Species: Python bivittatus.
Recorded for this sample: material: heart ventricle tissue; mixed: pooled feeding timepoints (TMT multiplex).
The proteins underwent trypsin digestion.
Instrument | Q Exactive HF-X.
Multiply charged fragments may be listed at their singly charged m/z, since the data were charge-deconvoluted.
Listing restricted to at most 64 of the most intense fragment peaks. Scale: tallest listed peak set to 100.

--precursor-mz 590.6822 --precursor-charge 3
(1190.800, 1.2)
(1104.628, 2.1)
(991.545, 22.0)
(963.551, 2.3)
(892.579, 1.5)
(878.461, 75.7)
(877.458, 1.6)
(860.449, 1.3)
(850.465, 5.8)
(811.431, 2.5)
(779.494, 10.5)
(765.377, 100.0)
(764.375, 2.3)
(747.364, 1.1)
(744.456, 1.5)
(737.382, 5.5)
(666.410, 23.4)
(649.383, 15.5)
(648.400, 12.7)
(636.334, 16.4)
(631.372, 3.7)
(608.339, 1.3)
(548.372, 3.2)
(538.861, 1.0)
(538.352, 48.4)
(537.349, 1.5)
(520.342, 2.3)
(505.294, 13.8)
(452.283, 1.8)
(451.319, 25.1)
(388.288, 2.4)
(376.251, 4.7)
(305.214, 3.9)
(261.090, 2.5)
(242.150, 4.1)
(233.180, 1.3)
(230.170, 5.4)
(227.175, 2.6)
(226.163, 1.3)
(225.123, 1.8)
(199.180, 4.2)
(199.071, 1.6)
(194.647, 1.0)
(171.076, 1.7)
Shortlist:
1) (tmtpro)-AEMELLLQSK(tmtpro) - 99%
Elemental formula: C66[13C]14H138N14[15N]4O23S; Cleavages seen: 9 of 9; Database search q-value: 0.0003; Organism: Python bivittatus; Observed mass: 1769.025 Da; Residues the ladder does not order: none
Identified fragments:
internal LL-CO	199.180
y1++	226.163
internal LL	227.175
internal LQ	242.150
internal EM	261.090
tag ion	305.214
b1	376.251
y1	451.319
b2	505.294
y2-H2O	520.342
y2	538.352
a3	608.339
b3	636.334
y3-H2O	648.400
y3-NH3	649.383
y3	666.410
a4	737.382
b4-H2O	747.364
b4	765.377
y4	779.494
a5	850.465
b5-H2O	860.449
b5	878.461
y5	892.579
a6	963.551
b6	991.545
b7	1104.628